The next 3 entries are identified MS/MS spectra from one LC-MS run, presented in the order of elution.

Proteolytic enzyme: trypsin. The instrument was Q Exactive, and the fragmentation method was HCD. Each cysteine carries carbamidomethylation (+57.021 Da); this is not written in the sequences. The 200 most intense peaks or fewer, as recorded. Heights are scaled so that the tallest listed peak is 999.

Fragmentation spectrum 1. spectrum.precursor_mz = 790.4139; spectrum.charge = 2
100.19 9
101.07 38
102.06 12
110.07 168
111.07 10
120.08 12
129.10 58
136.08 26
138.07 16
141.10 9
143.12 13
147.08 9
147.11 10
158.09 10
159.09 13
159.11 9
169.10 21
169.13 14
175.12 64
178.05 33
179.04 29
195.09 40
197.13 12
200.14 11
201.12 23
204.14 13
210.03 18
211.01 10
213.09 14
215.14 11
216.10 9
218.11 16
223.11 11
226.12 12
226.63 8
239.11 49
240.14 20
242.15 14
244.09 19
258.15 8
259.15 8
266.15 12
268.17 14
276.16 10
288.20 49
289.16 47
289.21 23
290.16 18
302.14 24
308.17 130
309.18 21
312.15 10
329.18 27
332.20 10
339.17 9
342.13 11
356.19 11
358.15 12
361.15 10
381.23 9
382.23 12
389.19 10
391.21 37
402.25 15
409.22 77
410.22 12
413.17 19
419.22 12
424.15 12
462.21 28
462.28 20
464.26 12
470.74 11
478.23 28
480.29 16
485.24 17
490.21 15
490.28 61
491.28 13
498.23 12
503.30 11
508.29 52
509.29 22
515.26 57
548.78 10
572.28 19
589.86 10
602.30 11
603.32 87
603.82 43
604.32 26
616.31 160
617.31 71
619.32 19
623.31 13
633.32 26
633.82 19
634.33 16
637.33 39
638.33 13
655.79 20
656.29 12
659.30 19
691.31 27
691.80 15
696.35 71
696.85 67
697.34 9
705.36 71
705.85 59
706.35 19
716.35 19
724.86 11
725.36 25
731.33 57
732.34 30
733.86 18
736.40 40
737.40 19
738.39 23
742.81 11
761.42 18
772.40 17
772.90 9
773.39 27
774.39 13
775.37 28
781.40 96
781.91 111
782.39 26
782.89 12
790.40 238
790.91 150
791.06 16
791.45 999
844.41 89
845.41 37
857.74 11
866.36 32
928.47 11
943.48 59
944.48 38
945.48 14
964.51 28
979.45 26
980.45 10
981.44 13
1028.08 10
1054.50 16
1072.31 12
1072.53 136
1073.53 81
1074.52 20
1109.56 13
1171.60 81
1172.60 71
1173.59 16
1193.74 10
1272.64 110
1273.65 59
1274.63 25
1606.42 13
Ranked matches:
1) IGHTVEVLDTPENR, very strong
Modifications: none
Fragment ions:
110.07 → H immonium
616.31 → y(5)
1072.53 → y(9)
308.17 → b(3)
781.91 → prec-NH3++
1272.64 → y(11)
781.40 → prec-H2O++
844.41 → y(7)
1073.53 → y(9) M+1
1171.60 → y(10)
409.22 → b(4)
617.31 → y(5) M+1
696.35 → y(12)-H2O++
705.36 → y(12)++
1172.60 → y(10) M+1
696.85 → y(12)-H2O++ M+1
175.12 → y(1)
490.28 → b(5)-H2O
705.85 → y(12)++ M+1
1273.65 → y(11) M+1
943.48 → y(8)
515.26 → y(4)
731.33 → y(6)
508.29 → b(5)
239.11 → HT internal
289.16 → y(2)
736.40 → b(7)
195.09 → GH internal
637.33 → b(6)
944.48 → y(8) M+1
391.21 → b(4)-H2O
845.41 → y(7) M+1
964.51 → b(9)
725.36 → y(13)-NH3++
201.12 → TV internal
309.18 → b(3) M+1
244.09 → EN internal
619.32 → b(6)-H2O
737.40 → b(7) M+1
706.35 → y(12)++ M+2
733.86 → y(13)++
290.16 → y(2) M+1
1173.59 → y(10) M+2
480.29 → a(5)
1054.50 → y(9)-H2O
945.48 → y(8) M+2
143.12 → a(2)
491.28 → b(5)-H2O M+1
410.22 → b(4) M+1
498.23 → y(4)-NH3
102.06 → E immonium
724.86 → y(13)-H2O++
158.09 → y(1)-NH3
111.07 → H immonium M+1
381.23 → a(4)
216.10 → EN-CO internal

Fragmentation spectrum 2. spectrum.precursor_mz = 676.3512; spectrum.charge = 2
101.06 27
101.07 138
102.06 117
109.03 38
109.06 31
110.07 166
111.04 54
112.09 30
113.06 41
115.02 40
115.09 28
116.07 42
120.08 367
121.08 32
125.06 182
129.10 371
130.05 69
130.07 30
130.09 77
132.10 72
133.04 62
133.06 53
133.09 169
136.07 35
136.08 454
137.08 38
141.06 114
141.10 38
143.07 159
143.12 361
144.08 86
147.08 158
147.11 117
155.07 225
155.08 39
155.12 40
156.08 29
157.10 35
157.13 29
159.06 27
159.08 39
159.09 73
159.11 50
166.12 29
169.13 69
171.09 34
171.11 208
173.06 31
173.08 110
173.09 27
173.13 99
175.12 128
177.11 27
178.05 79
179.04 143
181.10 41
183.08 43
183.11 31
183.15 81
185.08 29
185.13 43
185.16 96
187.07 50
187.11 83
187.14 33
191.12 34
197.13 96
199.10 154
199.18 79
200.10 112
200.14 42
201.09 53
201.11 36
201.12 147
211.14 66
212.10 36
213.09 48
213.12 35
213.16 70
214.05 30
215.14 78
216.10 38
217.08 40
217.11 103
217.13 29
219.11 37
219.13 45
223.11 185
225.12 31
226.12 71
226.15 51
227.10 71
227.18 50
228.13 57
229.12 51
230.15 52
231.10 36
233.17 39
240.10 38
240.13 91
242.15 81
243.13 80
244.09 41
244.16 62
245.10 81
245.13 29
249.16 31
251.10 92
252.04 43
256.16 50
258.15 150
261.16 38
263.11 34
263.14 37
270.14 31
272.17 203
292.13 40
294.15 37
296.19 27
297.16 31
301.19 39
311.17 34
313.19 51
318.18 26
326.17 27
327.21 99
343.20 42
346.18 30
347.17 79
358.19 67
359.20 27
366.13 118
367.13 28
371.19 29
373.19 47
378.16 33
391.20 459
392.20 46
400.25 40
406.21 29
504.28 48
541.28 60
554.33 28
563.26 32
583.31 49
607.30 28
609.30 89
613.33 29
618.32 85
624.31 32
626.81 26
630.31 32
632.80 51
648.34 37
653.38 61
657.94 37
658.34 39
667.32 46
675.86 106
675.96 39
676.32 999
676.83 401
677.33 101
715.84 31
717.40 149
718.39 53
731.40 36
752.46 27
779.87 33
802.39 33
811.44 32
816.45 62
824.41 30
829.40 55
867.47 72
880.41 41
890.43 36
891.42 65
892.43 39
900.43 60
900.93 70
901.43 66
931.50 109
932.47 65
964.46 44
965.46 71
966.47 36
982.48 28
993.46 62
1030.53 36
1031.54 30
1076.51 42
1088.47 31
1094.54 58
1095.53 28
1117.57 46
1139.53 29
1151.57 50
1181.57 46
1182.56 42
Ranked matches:
1) GLSYDVVNLPM[Oxidation]K, very strong
Modifications: oxidation on M11
Fragment ions:
391.20 → y(3)
136.08 → Y immonium
129.10 → y(1)-H2O
143.12 → a(2)
171.11 → b(2)
258.15 → b(3)
717.40 → y(6)
366.13 → SYD internal
147.11 → y(1)
931.50 → y(8)
327.21 → y(3)-CH4SO
240.13 → b(3)-H2O
618.32 → y(5)
130.09 → y(1)-NH3
816.45 → y(7)
1094.54 → y(9)
718.39 → y(6) M+1
230.15 → a(3)
313.19 → VVN internal
504.28 → y(4)
373.19 → y(3)-H2O
1181.57 → y(10)
392.20 → y(3) M+1
137.08 → Y immonium M+1
294.15 → y(2)
367.13 → SYD internal M+1
554.33 → y(5)-CH4SO

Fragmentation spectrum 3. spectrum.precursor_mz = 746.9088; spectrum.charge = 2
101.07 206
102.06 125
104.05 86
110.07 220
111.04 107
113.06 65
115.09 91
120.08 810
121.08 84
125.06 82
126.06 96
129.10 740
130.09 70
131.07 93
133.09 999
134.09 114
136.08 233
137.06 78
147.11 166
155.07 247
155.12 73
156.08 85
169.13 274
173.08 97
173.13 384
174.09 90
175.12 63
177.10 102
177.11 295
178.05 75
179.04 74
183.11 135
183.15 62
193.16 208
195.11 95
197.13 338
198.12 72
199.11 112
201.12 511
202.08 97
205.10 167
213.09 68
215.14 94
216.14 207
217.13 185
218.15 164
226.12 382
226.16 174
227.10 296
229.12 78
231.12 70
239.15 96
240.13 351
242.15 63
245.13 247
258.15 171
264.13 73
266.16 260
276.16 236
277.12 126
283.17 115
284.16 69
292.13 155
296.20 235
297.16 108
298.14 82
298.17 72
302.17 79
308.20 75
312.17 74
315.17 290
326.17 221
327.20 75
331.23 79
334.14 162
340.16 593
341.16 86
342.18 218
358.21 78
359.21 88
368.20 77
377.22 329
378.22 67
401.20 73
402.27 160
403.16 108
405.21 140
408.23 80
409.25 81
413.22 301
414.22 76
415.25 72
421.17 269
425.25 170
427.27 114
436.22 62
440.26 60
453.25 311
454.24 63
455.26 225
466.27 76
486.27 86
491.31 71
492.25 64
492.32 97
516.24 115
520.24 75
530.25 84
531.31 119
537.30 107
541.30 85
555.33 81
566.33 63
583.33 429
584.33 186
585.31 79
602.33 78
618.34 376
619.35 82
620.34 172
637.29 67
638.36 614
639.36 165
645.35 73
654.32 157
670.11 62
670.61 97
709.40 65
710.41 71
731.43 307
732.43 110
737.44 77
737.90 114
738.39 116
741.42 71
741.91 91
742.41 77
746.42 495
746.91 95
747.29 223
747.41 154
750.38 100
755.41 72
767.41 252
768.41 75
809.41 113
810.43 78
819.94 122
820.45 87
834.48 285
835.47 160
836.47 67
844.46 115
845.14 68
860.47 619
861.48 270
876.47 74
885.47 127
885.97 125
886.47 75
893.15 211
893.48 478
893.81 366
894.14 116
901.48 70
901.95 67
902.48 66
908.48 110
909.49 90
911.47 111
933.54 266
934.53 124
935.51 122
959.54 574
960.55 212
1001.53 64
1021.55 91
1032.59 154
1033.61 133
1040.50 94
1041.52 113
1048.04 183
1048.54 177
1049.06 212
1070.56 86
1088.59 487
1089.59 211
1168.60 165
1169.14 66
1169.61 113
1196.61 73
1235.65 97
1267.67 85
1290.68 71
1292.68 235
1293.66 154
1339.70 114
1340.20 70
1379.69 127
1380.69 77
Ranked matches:
1) LSGFEVELSEALAK, strong
Modifications: none
Fragment ions:
120.08 → F immonium
129.10 → y(1)-H2O
860.47 → y(8)
959.54 → y(9)
201.12 → b(2)
1088.59 → y(10)
173.13 → a(2)
618.34 → y(6)
240.13 → b(3)-H2O
377.22 → a(4)
731.43 → y(7)
861.48 → y(8) M+1
421.17 → SGFE internal
1292.68 → y(12)
960.55 → y(9) M+1
1089.59 → y(10) M+1
258.15 → b(3)
147.11 → y(1)
218.15 → y(2)
334.14 → GFE internal
402.27 → y(4)
292.13 → SGF internal
405.21 → b(4)
183.11 → b(2)-H2O
102.06 → E immonium
531.31 → y(5)
738.39 → prec-NH3++
516.24 → b(5)-H2O
732.43 → y(7) M+1
1235.65 → y(11)
121.08 → F immonium M+1
331.23 → y(3)
401.20 → LSEA internal
130.09 → y(1)-NH3
378.22 → a(4) M+1